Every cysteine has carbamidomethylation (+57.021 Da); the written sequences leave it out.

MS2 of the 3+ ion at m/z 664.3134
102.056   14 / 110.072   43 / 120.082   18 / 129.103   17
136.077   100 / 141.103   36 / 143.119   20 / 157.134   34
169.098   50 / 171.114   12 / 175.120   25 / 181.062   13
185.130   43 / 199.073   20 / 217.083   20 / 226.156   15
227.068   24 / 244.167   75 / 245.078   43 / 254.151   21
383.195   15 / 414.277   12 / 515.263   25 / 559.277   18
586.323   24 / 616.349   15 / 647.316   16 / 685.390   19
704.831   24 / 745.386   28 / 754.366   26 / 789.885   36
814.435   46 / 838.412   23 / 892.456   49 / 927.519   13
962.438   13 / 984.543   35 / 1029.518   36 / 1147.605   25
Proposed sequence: EDAPAVDTYHFEQAIER
Confidence: almost certain, 99%
Mods: none; Formula: C87H127N23O31; Calculated mass: 1989.9068 Da; Precursor error: +5.8 ppm; Share of listed intensity explained: 70%; Bond coverage: 11 of 16; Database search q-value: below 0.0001; Protein's organism: Candida albicans; Measured neutral mass: 1989.918 Da
Marked peaks:
175.120,y1
616.349,y5
745.386,y6
892.456,y7
1029.518,y8
515.263,y8(2+)
647.316,y10(2+)
704.831,y11(2+)
754.366,y12(2+)
789.885,y13(2+)
838.412,y14(2+)
559.277,y14(3+)
245.078,b2
227.068,b2-18
102.056,a1
217.083,a2
141.103,internal-AP-28
143.119,internal-AV-28
157.134,internal-AI-28
169.098,internal-AP
171.114,internal-AV
185.130,internal-AI
383.195,internal-PAVD
110.072,imm. H
120.082,imm. F
136.077,imm. Y

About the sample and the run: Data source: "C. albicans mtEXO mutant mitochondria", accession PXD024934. Sample origin: Candida albicans. The sample: material: isolated mitochondria; extract: FASP trypsin digest. Peptides were produced with trypsin as the protease. Tandem mass spectra were obtained on LTQ Orbitrap Elite by means of HCD fragmentation.